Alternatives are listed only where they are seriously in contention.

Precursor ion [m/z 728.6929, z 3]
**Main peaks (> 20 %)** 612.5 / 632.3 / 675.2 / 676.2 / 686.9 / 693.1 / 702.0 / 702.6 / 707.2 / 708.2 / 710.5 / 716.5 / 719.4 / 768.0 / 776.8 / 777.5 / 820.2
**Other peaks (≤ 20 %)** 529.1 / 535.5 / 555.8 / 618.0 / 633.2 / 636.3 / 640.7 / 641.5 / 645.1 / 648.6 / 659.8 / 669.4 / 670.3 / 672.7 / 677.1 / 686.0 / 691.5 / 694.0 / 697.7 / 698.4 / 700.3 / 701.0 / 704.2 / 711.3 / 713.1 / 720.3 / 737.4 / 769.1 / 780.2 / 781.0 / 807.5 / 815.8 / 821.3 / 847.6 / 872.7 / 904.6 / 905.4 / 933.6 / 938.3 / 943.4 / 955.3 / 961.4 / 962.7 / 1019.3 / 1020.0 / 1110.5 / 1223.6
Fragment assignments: y5 (632.3) | y7 +SQ (847.6) | y8 +G (904.6) | y9 +G (961.4) | b10 (1110.5) | b10++ (555.8) | b11 +L (1223.6) | b11++ (612.5) | b13++ +GG (669.4) | b14++ +S (713.1) | b15++ +Q (776.8) | b18++ +PC[Carbamidomethyl]V (955.3) | y9-H2O (943.4) | b15-H2O++ (768.0) | y5 isotope (633.2)
Suggested sequence: MEILAAHC[Carbamidomethyl]ALLGGSQPC[Carbamidomethyl]VEK
Reliability: 99%
PTMs: carbamidomethylation on C8 and carbamidomethylation on C17 | Calculated mass: 2183.0537 Da | Precursor mass error: +1.4 ppm | Matched intensity: 26% | Backbone bonds with an ion: 7 of 19 | Precursor neutral mass: 2183.057 Da | Residues the ladder does not order: M1-L10, P16-V18, E19-K20

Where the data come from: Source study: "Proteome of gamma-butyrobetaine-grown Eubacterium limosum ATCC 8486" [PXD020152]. The sample is from Eubacterium limosum. The sample: strain: ATCC 8486; genome: CP019962.1; material: cells; treatment: gamma-butyrobetaine as growth substrate; dose: 50 mM; medium: defined anaerobic low salt medium. Protein cleavage by trypsin. What were the spectra measured on? Orbitrap Fusion. MS2 resolution: low (0.5 m/z tolerance).